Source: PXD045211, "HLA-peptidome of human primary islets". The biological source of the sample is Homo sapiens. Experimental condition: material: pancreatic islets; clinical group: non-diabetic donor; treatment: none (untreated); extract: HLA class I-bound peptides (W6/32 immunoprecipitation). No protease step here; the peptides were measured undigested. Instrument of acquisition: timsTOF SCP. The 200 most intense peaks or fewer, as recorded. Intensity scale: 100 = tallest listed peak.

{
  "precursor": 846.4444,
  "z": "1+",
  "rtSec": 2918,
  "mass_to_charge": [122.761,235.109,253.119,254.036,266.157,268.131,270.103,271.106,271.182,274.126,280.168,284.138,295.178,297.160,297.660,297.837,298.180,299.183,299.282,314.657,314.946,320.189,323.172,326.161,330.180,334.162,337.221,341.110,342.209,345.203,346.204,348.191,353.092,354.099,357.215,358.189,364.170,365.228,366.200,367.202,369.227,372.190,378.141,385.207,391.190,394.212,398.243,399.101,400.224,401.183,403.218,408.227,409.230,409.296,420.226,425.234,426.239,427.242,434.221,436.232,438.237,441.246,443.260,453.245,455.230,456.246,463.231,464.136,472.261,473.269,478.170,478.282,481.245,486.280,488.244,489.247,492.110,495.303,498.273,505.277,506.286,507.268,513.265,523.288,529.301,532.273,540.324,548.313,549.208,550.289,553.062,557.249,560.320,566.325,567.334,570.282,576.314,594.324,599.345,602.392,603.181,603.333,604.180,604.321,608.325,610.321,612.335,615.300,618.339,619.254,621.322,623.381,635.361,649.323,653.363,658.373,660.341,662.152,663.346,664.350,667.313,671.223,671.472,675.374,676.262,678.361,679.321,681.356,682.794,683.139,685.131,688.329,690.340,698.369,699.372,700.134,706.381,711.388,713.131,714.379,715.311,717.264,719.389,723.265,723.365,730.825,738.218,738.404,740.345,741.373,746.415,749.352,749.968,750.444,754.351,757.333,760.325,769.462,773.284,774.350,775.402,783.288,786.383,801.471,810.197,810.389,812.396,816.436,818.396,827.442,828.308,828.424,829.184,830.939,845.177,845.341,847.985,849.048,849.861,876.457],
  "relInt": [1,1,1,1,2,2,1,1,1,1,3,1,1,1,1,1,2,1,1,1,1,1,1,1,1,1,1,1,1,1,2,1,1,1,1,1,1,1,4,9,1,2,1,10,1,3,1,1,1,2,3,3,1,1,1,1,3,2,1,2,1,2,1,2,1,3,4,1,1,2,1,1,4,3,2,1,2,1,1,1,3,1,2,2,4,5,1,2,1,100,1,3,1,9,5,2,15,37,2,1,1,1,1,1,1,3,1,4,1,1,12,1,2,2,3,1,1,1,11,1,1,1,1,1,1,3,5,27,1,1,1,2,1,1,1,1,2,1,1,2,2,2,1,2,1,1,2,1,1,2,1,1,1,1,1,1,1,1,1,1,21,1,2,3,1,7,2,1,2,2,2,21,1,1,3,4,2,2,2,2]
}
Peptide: APGAPSLSF
Confidence: near certain
Mods: none
Chemical formula: C39H59N9O12
Share of listed intensity explained: 58%
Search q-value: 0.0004
Protein: Obscurin-like protein 1 (OBSL1, O75147)
Taxon: Homo sapiens
Precursor neutral mass: 845.437 Da
Residues the ladder does not order: none
Annotated peaks: 235.109 -> y2-18, 253.119 -> y2, 280.168 -> int. PSL-18, 297.160 -> b4, 298.180 -> int. PSL, 299.183 -> int. PSL M+1, 323.172 -> int. PGAP, 348.191 -> y3-18, 366.200 -> y3, 385.207 -> int. PSLS, 394.212 -> b5, 453.245 -> y4, 463.231 -> b6-18, 481.245 -> b6, 523.288 -> int. PGAPSL, 532.273 -> y5-18, 550.289 -> y5, 566.325 -> a7, 567.334 -> a7 M+1, 576.314 -> b7-18, 594.324 -> b7, 603.333 -> y6-18, 621.322 -> y6, 653.363 -> a8, 660.341 -> y7-18, 663.346 -> b8-18, 664.350 -> b8-18 M+1, 678.361 -> y7, 681.356 -> b8, 775.402 -> y8, 828.424 -> p-18